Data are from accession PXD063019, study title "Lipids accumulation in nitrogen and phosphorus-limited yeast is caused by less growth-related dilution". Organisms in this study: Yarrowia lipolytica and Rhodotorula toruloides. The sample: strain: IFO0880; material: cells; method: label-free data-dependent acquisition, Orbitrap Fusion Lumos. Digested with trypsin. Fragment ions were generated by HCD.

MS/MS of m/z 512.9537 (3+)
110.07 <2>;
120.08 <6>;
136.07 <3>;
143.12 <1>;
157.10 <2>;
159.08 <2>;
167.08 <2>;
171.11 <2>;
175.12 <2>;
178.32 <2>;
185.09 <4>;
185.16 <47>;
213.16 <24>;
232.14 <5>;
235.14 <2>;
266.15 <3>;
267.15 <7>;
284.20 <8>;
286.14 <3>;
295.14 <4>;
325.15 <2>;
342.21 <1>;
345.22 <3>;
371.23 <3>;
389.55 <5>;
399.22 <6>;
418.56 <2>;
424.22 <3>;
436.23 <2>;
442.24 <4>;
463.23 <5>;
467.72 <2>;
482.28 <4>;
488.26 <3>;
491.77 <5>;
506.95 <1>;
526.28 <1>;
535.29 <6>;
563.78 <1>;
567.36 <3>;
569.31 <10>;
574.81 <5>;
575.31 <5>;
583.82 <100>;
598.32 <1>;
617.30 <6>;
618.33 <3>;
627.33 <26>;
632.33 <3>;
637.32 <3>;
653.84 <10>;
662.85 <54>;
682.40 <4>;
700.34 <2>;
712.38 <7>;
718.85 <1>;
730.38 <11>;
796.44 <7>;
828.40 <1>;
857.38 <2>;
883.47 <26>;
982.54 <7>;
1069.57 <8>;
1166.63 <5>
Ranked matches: {"LVASPSVSNLSHLGR": "99%"}
PTMs: none
Formula: C66H113N21O21
Calculated mass: 1535.8420 Da
Explained intensity: 82%
Cleavages seen: 14 of 14
Precursor neutral mass: 1535.839 Da
Cleavage: one end was not made by the enzyme
Fragment assignments: imm H 110.07 | VA-28 internal 143.12 | SP-28 internal 157.10 | AS internal 159.08 | SP-18 internal 167.08 | VA internal 171.11 | y1 175.12 | SP internal 185.09 | a2 185.16 | b2 213.16 | y2 232.14 | b3 284.20 | y3 345.22 | b4 371.23 | y12^3 418.56 | y8^2 442.24 | y4 482.28 | y9^2 491.77 | prec-18^3 506.95 | y10-18^2 526.28 | y10^2 535.29 | y5 569.31 | y11-18^2 574.81 | y11-17^2 575.31 | y11^2 583.82 | PSVSNL internal 598.32 | y12-18^2 618.33 | y12^2 627.33 | y13-18^2 653.84 | y13^2 662.85 | y6 682.40 | y14^2 712.38 | y7 796.44 | y8 883.47 | y9 982.54 | y10 1069.57 | y11 1166.63